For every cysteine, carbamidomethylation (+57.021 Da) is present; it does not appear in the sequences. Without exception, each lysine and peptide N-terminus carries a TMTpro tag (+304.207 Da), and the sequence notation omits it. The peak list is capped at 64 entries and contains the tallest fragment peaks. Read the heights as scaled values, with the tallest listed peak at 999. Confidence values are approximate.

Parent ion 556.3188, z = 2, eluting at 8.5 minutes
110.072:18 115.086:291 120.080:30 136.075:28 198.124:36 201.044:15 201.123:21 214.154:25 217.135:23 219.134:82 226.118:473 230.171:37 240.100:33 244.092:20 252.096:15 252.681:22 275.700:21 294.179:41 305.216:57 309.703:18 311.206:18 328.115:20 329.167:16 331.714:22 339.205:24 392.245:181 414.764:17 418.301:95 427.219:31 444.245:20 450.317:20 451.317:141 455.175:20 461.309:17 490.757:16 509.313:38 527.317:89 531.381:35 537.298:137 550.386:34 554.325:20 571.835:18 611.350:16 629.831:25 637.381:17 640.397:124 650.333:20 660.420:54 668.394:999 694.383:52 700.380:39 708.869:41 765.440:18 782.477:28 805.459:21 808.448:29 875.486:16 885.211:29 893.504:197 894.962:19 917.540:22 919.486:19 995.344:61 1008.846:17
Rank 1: SYLPQIS
How sure: leaning, 65%
Marked peaks:
  668.394 b_3+
  226.118 PQ internal
  893.504 b_5+
  392.245 b_1+
  537.298 b_2-H2O+
  640.397 a_3+
  527.317 a_2+
  219.134 y_2+
  305.216 whole tag
  198.124 PQ-CO internal
  427.219 y_4-NH3+
  136.075 immonium Y
  339.205 LPQ internal
  201.123 y_2-H2O+
  444.245 y_4+
  765.440 b_4+
  875.486 b_5-H2O+

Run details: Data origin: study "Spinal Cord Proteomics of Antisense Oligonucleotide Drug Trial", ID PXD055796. Sample species: Homo sapiens. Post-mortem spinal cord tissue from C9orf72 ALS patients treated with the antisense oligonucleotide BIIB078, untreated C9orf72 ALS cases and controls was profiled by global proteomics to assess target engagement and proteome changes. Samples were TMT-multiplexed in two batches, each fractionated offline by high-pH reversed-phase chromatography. Sample details: run type: fraction series; material: spinal cord tissue; extract: high-pH reversed-phase peptide fraction; fraction: 87. The enzyme used for digestion was trypsin. Instrument: Orbitrap Astral (fragmentation by HCD).